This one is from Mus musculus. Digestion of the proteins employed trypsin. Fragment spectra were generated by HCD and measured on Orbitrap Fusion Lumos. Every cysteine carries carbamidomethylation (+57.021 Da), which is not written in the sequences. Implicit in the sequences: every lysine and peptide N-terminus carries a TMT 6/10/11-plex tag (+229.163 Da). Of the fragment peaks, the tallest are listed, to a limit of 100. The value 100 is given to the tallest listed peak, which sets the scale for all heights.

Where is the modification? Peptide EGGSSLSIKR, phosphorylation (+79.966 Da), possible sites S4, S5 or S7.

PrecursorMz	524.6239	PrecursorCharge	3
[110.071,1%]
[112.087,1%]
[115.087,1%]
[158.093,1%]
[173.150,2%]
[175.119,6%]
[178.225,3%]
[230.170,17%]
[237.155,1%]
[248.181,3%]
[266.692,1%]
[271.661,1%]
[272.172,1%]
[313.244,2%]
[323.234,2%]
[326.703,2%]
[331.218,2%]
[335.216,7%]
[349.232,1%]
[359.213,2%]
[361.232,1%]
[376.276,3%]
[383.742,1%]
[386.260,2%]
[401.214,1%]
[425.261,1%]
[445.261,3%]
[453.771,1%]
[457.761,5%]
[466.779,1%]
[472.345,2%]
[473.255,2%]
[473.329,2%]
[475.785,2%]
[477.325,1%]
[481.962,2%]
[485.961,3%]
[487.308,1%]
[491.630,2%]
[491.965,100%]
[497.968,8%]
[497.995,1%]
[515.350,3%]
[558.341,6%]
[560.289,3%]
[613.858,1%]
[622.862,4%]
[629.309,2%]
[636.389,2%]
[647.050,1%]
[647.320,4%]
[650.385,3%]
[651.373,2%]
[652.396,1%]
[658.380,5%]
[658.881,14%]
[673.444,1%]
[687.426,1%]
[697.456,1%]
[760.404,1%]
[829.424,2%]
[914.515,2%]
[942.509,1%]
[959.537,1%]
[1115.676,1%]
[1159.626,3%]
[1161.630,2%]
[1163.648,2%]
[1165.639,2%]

b5 at 647.320 and b6 at 760.404 can be matched with the modification on S7, but not with it on S5. Evidence: b4 at 560.289, b5 at 647.320 and b6 at 760.404. Fits S7. Does not fit S4. EGGSSLS[+79.9663]IKR, modified at S7.

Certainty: almost certain, 99%
Matched peaks: imm. R-17 = 112.087, y1-17 = 158.093, y1 = 175.119, tag ion = 230.170, y2^2 = 266.692, y3^2 = 323.234, a1 = 331.218, b1 = 359.213, a3 = 445.261, b3 = 473.255, p-98^3 = 491.965, y2-17 = 515.350, y9-98^2 = 558.341, b4 = 560.289, b5-18 = 629.309, b5 = 647.320, b9-98^2 = 650.385, b6 = 760.404, b7-98 = 829.424, b8-98 = 942.509, y9-98 = 1115.676